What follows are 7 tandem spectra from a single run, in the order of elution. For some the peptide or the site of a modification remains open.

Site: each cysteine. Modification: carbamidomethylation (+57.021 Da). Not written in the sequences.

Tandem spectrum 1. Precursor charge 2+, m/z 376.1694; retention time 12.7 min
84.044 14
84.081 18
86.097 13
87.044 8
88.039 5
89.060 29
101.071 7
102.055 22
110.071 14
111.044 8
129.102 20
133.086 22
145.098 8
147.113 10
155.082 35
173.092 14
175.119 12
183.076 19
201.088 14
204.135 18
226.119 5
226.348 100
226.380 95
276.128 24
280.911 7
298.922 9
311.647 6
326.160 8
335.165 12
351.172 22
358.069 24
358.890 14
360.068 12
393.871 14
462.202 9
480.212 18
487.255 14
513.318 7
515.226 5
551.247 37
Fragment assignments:
mz,ion
147.113,y1 +K
204.135,y2 +G
351.172,y3 +M(ox)
480.212,y4 +E
551.247,y5 +A
276.128,y5²⁺
311.647,y6²⁺ +A
201.088,b2 +EA
129.102,y1-H2O
462.202,y4-H2O
487.255,y5-CH4SO
183.076,b2-H2O
102.055,a1
173.092,a2
84.044,Imm-E-H2O
84.081,Imm-K-NH3
Ranked matches:
#1 EAAEM(ox)GK: very likely, 95%
Molecular formula: C29H50N8O13S

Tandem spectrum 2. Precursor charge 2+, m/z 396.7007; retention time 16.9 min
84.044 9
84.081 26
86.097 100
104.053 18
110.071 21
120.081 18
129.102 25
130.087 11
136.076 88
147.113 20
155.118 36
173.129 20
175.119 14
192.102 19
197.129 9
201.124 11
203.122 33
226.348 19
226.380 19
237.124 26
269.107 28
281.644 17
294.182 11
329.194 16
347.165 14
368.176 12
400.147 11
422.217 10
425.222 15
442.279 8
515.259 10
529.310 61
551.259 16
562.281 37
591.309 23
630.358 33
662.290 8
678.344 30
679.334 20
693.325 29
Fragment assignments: -
Ranked matches: no reliable match

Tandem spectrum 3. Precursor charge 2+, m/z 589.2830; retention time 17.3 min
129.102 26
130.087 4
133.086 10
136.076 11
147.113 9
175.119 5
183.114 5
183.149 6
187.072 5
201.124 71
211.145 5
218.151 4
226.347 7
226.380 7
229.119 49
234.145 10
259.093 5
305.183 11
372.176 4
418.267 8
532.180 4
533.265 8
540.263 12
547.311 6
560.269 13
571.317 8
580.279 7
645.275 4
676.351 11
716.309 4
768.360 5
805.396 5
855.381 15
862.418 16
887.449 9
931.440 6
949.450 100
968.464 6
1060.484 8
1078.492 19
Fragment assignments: -
Ranked matches: unassigned

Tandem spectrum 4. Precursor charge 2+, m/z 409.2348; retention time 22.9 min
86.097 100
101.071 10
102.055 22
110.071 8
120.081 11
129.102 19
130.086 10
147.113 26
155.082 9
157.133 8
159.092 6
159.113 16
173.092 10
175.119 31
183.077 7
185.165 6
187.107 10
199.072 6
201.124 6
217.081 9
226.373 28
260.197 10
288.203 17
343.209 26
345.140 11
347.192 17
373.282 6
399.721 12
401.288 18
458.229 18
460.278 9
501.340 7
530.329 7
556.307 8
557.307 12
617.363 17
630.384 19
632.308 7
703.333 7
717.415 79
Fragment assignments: -
Ranked matches: not identified

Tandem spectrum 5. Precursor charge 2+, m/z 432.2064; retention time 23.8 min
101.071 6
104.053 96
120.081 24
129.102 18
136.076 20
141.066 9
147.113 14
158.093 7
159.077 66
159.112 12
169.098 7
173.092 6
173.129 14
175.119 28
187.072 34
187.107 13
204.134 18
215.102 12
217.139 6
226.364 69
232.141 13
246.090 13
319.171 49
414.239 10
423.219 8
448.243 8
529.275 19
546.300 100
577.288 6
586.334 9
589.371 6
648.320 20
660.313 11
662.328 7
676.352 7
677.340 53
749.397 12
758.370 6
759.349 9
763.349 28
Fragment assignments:
mz,ion
175.119,y1 +R
232.141,y2 +G
319.171,y3 +S
546.300,y5 +NL
677.340,y6 +M
187.072,b2 +DA
158.093,y1-NH3
529.275,y5-NH3
660.313,y6-NH3
159.077,a2
246.090,internal MN
104.053,Imm-M
Ranked matches:
#1 DAMNLSGR: very likely, 85%
Molecular formula: C33H58N12O13S | Species: Homo sapiens

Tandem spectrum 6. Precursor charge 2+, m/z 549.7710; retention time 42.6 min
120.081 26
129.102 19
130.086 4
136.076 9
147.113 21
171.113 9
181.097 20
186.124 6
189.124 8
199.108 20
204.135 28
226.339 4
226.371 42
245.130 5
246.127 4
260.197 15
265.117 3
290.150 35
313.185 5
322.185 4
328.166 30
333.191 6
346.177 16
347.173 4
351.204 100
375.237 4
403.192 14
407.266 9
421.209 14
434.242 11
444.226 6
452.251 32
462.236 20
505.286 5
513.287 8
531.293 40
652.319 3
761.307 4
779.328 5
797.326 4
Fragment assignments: -
Ranked matches: no peptide assigned

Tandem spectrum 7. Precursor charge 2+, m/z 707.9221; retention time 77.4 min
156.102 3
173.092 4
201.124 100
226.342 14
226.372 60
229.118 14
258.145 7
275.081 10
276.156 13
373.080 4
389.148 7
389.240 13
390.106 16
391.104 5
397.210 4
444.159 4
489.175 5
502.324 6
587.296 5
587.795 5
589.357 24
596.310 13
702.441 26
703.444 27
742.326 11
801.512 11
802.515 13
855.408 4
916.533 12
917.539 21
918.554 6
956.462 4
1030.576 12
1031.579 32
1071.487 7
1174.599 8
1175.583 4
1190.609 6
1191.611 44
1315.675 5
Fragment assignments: -
Ranked matches: unidentified

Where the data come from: Material from Homo sapiens was analysed. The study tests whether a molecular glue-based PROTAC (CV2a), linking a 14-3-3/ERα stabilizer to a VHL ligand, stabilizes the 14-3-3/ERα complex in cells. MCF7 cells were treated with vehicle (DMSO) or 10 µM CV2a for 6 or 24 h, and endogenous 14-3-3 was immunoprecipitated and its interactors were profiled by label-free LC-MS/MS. Conditions of this sample: strain: MCF7; material: cells; extract: pan-14-3-3 immunoprecipitation. For digestion, trypsin was used. These are HCD spectra acquired on Orbitrap Exploris 480.